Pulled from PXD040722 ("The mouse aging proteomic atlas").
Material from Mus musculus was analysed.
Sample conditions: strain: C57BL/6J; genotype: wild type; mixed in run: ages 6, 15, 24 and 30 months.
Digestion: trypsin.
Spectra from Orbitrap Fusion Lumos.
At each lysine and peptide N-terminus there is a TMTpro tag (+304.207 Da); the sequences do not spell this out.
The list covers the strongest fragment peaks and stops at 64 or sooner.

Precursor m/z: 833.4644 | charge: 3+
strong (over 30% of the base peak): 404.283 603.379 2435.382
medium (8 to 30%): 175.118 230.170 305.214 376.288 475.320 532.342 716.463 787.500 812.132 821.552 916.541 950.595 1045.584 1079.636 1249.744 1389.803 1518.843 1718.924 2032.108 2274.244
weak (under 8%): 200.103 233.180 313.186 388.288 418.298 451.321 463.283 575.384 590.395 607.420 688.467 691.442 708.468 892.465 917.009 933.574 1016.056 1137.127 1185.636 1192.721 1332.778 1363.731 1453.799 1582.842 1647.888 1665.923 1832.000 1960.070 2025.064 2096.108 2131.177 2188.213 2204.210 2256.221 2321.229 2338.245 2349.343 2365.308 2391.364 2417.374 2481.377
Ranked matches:
- VAGALAEEGM(ox)GLEEITKR (high, 99%)
Molecular formula: C95[13C]14H186N24[15N]4O35S
Monoisotopic mass: 2497.3707 Da
Share of listed intensity explained: 62%
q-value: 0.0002
Source protein: Triokinase/FMN cyclase (Tkfc, Q8VC30)
Residues: 163-180
Taxon: Mus musculus
Observed mass: 2497.371 Da
Ion assignments:
175.118 y1
200.103 AGA internal
305.214 tag ion
313.186 AGAL internal
376.288 a1
404.283 b1
475.320 b2
532.342 b3
575.384 a4
590.395 y2-NH3
603.379 b4
607.420 y2
688.467 a5
691.442 y3-NH3
708.468 y3
716.463 b5
787.500 b6
812.132 p-CH4SO³⁺
821.552 y4
916.541 b7
933.574 y5-NH3
950.595 y5
1045.584 b8
1079.636 y6
1185.636 b10-CH4SO
1192.721 y7
1249.744 y8
1332.778 y9-CH4SO
1389.803 y10-CH4SO
1453.799 y10
1518.843 y11-CH4SO
1582.842 y11
1647.888 y12-CH4SO
1718.924 y13-CH4SO
1832.000 y14-CH4SO
1960.070 y16-CH4SO